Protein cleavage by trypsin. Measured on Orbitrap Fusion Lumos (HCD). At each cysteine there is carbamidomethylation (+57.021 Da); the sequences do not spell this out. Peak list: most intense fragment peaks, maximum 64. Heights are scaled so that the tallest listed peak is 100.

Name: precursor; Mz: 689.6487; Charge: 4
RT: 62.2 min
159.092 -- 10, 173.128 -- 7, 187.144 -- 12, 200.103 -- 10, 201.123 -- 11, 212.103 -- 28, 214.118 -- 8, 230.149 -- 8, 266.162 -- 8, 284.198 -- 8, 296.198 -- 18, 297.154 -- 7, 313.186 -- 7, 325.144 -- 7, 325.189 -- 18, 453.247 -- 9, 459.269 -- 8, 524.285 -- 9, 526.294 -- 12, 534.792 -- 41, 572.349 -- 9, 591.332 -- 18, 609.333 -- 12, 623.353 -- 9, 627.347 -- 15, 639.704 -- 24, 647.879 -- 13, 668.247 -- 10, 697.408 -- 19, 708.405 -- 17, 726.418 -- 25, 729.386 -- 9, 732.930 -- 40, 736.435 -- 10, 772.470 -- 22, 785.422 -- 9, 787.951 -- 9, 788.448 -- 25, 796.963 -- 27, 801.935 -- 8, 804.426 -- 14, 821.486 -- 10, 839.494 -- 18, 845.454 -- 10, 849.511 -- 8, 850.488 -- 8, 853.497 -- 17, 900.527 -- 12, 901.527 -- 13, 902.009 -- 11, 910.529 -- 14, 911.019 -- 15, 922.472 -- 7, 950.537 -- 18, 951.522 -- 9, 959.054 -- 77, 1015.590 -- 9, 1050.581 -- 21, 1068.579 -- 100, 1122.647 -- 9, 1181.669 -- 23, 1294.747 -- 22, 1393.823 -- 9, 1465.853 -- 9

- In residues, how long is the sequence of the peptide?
  The peptide has 25 residues.

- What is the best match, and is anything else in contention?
  VTIAQGGVLPNIQAVLLPK(gg)KTESHK - 0.95

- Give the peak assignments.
  y6 at 729.386 | y8 at 1068.579 | y8(2+) at 534.792 | y9 at 1181.669 | y9(2+) at 591.332 | y10 at 1294.747 | y10(2+) at 647.879 | y11 at 1393.823 | y11(2+) at 697.408 | y12(2+) at 732.930 | y13(2+) at 796.963 | y14(2+) at 853.497 | y15(2+) at 910.529 | y16(2+) at 959.054 | y16(3+) at 639.704 | y17(2+) at 1015.590 | b2 at 201.123 | b7 at 627.347 | b8 at 726.418 | b9 at 839.494 | b11 at 1050.581 | y2-H2O at 266.162 | y13-H2O(2+) at 787.951 | y13-NH3(2+) at 788.448 | y15-H2O(2+) at 901.527 | y15-NH3(2+) at 902.009 | y16-NH3(2+) at 950.537 | b3-H2O at 296.198 | b7-H2O at 609.333 | b8-H2O at 708.405 | b9-H2O at 821.486 | a2 at 173.128 | int AQ at 200.103 | int PN at 212.103 | int GGV at 214.118 | int KT at 230.149 | int AVL at 284.198 | int IAQ at 313.186 | int LPN at 325.189 | int PNIQ at 453.247 | int PNIQA at 524.285 | int PNIQAV at 623.353
Further peaks fit a co-eluting peptide: ITKFENAFLSHVISQHQSLLGNIR [z=4] - y4 at 459.269 | y5 at 572.349 | y7 at 772.470 | b7 at 804.426 | y8 at 900.527